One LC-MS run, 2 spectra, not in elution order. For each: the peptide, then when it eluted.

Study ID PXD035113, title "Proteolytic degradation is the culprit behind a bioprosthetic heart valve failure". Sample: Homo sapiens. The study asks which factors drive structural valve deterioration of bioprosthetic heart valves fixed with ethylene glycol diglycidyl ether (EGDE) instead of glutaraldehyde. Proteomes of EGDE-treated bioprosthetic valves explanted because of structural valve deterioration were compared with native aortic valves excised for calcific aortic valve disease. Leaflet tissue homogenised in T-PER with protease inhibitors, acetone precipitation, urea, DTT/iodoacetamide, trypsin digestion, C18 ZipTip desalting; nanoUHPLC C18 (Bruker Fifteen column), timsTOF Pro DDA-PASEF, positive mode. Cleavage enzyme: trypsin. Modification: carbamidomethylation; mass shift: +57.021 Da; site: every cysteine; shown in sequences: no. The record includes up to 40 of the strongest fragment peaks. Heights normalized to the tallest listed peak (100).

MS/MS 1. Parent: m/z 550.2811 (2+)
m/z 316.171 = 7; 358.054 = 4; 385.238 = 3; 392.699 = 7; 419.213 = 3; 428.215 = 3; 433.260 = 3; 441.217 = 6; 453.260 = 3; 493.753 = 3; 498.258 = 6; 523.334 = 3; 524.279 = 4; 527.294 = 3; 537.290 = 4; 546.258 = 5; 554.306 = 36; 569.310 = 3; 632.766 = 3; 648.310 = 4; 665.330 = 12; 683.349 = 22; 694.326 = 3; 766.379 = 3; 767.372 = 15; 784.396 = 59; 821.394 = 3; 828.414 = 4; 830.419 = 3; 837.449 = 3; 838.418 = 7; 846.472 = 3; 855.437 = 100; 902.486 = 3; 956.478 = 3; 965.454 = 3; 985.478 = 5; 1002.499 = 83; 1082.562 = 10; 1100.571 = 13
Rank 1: PFATELHER (firm)
Peaks accounted for: 316.171: b3; 392.699: y6 2+; 419.213: y7-H2O 2+; 428.215: y7 2+; 441.217: y3; 546.258: b5; 554.306: y4; 665.330: y5-H2O; 683.349: y5; 766.379: y6-H2O; 767.372: y6-NH3; 784.396: y6; 838.418: y7-NH3; 855.437: y7; 985.478: y8-NH3; 1002.499: y8
Elution time: 22.6 minutes

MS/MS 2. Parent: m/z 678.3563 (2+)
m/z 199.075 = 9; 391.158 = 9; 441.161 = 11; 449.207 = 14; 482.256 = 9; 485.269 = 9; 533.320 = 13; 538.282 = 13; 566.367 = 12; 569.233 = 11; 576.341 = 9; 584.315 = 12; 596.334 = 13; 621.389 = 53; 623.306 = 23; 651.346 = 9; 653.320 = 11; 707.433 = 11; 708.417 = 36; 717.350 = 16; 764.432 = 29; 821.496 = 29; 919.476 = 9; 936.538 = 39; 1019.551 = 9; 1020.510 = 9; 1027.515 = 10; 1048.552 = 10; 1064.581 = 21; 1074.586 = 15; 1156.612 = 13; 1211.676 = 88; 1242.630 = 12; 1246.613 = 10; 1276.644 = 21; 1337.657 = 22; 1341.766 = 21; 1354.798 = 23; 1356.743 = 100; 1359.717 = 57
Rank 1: GSFQDLSPVIHR (firm)
Peaks accounted for: 621.389: y5; 708.417: y6; 821.496: y7; 936.538: y8; 1027.515: b10-NH3; 1064.581: y9; 1211.676: y10
Elution time: 38.2 minutes